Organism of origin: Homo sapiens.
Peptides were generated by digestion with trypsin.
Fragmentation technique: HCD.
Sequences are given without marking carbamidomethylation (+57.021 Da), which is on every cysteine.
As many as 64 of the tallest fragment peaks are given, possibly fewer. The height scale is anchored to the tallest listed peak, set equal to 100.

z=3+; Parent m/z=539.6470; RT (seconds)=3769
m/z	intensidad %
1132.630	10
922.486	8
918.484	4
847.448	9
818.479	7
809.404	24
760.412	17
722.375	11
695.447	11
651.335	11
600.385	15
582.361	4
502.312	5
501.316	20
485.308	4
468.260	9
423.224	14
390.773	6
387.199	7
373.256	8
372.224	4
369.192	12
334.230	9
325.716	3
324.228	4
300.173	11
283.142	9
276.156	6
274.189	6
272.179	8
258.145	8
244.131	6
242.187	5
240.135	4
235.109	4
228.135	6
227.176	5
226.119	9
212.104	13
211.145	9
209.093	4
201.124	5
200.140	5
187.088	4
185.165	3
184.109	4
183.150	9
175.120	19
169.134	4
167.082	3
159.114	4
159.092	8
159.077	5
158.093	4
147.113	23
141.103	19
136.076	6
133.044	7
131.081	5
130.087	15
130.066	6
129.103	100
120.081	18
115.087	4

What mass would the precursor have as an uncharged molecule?
The m/z less the proton mass (1.00728), all multiplied by 3, is 1615.919 Da.

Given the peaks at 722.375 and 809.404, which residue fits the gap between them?
It works out to 87.029, which fits serine (S) (residue mass 87.032).

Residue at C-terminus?
Lysine, i.e. K.

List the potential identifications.
1. LKDKPLLSALDFEK, probability 99%

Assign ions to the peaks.
129.103 = y1-H2O, 809.404 = y7, 147.113 = y1, 120.081 = imm. F, 130.087 = y1-NH3, 423.224 = y3, 651.335 = y5, 695.447 = b6, 722.375 = y6, 1132.630 = y10, 922.486 = y8, 258.145 = y2-H2O, 276.156 = y2, 242.187 = b2, 324.228 = internal PLL, 582.361 = b5, 372.224 = internal KDK, 485.308 = b4

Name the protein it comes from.
tRNA endonuclease ANKZF1 (ANKZF1, Q9H8Y5), residues 104 to 117.